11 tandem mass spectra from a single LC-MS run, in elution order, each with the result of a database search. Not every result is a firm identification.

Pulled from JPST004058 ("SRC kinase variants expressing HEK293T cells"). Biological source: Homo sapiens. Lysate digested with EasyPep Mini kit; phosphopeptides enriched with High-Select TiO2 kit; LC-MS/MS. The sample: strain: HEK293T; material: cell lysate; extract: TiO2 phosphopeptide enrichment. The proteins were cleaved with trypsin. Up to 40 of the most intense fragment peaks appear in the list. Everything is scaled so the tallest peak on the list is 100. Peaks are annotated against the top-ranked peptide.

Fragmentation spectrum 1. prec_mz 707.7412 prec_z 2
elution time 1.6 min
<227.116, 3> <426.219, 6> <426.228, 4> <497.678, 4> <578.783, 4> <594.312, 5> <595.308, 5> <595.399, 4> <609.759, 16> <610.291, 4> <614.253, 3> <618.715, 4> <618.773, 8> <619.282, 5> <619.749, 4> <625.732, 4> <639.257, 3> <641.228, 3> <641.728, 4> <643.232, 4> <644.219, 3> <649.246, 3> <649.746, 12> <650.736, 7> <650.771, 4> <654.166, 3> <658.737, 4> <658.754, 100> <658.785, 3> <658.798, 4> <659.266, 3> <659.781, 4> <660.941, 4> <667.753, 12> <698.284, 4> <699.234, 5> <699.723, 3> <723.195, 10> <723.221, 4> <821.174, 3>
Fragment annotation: 426.219 y3 +HNR, 594.312 y5 +PA, 654.166 b4, 821.174 b5 +S[Phospho], 723.195 b5-H3PO4, 658.754 p-H3PO4(2+), 699.234 p-NH3(2+)
Proposed sequence: S[Phospho]RSY[Phospho]S[Phospho]PAHNR
ID confidence: 15%
Close rivals: SRS[Phospho]Y[Phospho]S[Phospho]PAHNR 10%
The site of the modification is ambiguous.

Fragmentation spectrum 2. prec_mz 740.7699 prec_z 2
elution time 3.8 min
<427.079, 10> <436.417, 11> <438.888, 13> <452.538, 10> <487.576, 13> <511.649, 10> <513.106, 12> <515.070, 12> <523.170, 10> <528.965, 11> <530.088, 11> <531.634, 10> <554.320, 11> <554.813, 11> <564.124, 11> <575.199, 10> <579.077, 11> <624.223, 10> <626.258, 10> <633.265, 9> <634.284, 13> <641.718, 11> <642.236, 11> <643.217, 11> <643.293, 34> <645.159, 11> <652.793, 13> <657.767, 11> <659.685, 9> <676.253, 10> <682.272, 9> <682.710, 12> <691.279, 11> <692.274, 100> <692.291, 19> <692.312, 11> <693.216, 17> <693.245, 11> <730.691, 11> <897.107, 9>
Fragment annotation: 691.279 b5
Proposed sequence: IEC[Carbamidomethyl]KC[Carbamidomethyl]GTES[Phospho]C[Carbamidomethyl]R isolated at M+1
ID confidence: 30%
Close rivals: IEC[Carbamidomethyl]KC[Carbamidomethyl]GT[Phospho]ESC[Carbamidomethyl]R isolated at M+1 10%
The site of the modification is ambiguous.

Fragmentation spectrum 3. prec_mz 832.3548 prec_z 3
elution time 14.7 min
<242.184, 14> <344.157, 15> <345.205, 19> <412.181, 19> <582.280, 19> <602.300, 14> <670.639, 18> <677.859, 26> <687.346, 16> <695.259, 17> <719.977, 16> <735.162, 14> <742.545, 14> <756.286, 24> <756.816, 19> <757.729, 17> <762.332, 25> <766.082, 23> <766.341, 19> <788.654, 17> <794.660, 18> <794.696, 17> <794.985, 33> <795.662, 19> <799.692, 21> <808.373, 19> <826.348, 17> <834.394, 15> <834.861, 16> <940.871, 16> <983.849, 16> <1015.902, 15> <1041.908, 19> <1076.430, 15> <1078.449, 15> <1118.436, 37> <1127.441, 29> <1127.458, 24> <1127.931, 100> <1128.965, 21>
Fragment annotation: none
Proposed sequence: unassigned

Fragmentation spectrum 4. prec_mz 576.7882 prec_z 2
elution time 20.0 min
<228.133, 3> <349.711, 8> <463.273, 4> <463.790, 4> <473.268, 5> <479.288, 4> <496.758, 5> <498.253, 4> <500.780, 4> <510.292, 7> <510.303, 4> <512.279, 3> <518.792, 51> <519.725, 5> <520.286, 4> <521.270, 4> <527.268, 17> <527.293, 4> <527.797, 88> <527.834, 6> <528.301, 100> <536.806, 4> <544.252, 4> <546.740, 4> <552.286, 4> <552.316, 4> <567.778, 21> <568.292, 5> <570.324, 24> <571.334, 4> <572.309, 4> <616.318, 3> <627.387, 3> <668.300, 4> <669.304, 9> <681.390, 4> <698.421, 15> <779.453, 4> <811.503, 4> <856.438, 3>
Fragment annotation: none
Proposed sequence: IT[Phospho]GNPVVTNR isolated at M+2
ID confidence: 15%
Close rivals: ITGNPVVT[Phospho]NR isolated at M+2 15%
The site of the modification is ambiguous.

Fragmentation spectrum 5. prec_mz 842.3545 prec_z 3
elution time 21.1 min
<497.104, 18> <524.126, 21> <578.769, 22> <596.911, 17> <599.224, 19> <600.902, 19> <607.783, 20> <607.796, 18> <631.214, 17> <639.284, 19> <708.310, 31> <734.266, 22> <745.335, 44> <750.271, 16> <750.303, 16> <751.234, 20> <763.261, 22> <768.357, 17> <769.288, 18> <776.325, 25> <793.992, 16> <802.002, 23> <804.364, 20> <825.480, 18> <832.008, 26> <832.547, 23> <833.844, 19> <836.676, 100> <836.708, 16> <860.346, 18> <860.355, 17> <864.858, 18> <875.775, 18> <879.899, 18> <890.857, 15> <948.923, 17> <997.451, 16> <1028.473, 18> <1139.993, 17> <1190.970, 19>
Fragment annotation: 745.335 y6, 860.355 y7 +D, 578.769 y10(2+) +KPA, 708.310 y13(2+) +SN[Deamidated]G, 997.451 y19(2+), 631.214 b5, 599.224 b11(2+), 890.857 b17(2+), 750.271 b6-H2O, 751.234 b6-NH3, 836.676 p-NH3(3+)
Proposed sequence: NS[Phospho]SYVHGGLDSN[Deamidated]GKPADAVY[Phospho]GQK
ID confidence: 30%
Close rivals: n/a

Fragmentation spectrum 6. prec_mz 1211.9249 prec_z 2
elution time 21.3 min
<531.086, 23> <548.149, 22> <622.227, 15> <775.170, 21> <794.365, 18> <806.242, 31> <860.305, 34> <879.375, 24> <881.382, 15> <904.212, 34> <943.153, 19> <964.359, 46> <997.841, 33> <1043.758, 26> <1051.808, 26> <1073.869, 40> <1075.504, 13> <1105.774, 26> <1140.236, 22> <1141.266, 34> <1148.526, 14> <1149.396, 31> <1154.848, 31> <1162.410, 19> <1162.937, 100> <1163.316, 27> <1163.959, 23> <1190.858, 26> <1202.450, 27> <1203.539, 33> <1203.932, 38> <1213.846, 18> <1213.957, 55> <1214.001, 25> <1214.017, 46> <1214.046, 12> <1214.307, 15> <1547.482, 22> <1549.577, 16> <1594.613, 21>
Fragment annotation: 775.170 y6, 904.212 y7 +E, 1073.869 y18(2+), 622.227 b5, 879.375 b7 +KE, 1075.504 b9 +PV, 548.149 y5-H3PO4, 806.242 y7-H3PO4, 1162.937 p-H3PO4(2+)
Proposed sequence: FEEESKEPVADEEEEDS[Phospho]DDD
ID confidence: 80%
Close rivals: n/a

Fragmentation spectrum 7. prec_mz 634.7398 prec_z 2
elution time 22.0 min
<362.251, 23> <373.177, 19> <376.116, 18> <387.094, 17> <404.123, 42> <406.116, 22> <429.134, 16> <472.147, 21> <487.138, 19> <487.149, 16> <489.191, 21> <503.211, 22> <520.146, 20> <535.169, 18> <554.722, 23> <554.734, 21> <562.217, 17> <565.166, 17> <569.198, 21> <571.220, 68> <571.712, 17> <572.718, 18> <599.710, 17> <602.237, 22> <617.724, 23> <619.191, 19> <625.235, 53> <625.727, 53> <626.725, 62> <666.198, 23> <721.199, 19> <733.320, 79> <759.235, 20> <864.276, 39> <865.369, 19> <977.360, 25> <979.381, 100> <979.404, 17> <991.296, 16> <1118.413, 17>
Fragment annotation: none
Proposed sequence: not identified

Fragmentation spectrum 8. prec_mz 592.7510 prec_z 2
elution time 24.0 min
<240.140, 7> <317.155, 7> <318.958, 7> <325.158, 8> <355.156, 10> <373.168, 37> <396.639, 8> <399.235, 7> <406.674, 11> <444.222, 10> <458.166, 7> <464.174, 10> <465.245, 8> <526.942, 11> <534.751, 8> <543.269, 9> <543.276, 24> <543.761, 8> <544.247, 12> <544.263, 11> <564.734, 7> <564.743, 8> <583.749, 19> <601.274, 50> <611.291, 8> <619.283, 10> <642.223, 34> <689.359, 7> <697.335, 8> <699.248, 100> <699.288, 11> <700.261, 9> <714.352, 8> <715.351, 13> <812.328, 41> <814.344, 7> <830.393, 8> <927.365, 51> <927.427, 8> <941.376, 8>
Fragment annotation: 642.223 y6, 699.248 y7 +G, 812.328 y8 +L, 406.674 y8(2+), 927.365 y9 +D, 464.174 y9(2+), 373.168 b4, 543.276 b6 +LG, 544.247 y6-H3PO4, 601.274 y7-H3PO4, 714.352 y8-H3PO4, 355.156 b4-H2O, 543.761 p-H3PO4(2+), 583.749 p-H2O(2+), 544.263 p-H3PO4(2+) M+1
Proposed sequence: GSLDLGGDS[Phospho]AGR
ID confidence: 80%
Close rivals: n/a

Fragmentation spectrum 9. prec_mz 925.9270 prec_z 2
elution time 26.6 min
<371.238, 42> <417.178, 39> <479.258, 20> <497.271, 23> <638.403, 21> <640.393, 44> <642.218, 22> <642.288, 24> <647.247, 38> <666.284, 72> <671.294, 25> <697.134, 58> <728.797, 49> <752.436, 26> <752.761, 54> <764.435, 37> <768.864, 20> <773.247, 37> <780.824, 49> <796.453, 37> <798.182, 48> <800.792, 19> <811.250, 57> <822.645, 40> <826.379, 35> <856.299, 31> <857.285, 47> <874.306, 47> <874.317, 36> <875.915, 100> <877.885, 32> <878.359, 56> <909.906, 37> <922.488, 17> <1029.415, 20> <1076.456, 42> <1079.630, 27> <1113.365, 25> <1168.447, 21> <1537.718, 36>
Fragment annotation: 371.238 y3 +VPR, 638.403 y6 +PGI, 752.436 y7 +N, 768.864 y13(2+), 826.379 y14(2+) +D, 773.247 b6, 874.306 b7 +T, 856.299 b7-H2O, 857.285 b7-NH3
Proposed sequence: AQDSY[Phospho]QTPQNPGIVPR
ID confidence: 75%
Close rivals: n/a

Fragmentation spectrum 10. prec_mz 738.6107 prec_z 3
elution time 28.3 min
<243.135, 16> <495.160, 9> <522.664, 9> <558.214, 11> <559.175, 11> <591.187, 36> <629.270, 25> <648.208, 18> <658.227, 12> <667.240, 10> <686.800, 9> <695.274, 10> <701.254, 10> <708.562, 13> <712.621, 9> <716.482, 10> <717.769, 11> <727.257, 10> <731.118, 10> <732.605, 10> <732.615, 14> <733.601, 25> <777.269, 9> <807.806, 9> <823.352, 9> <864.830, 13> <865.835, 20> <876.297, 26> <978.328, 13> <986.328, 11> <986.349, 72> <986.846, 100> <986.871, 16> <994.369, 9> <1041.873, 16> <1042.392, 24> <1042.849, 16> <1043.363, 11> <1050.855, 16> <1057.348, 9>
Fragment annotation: 629.270 y10(2+), 807.806 y12(2+) +Y[Phospho]N, 864.830 y13(2+) +N, 986.349 y14(2+) +Y[Phospho], 1050.855 y15(2+) +E, 243.135 b2 +LE, 591.187 b8(2+), 648.208 b9(2+) +N, 1041.873 y15-H2O(2+), 732.605 p-H2O(3+), 986.846 y14(2+) M+1
Proposed sequence: LEY[Phospho]NY[Phospho]NSHNVY[Phospho]IMADK
ID confidence: 45%
Close rivals: n/a

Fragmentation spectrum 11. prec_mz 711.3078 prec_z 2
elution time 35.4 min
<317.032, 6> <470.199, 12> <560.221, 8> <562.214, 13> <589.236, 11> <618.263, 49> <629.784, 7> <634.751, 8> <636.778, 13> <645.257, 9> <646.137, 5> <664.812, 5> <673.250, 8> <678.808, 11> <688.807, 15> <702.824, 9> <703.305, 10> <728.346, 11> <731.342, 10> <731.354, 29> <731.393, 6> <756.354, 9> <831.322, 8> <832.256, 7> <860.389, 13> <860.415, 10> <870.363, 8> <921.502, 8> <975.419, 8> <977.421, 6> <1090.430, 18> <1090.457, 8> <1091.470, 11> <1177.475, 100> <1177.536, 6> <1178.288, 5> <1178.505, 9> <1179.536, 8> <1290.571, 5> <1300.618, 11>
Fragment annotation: 618.263 y4, 731.354 y5 +I, 860.389 y6 +E, 975.419 y7 +D, 1090.457 y8 +D, 1177.475 y9 +S, 589.236 y9(2+), 1290.571 y10 +L, 562.214 b5, 636.778 y10-H2O(2+), 673.250 b6-H2O, 1091.470 y8 M+1
Proposed sequence: MLSDDEIY[Phospho]SLR
ID confidence: 99%
Close rivals: n/a
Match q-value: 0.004
Order not shown by the fragments: Y8-R11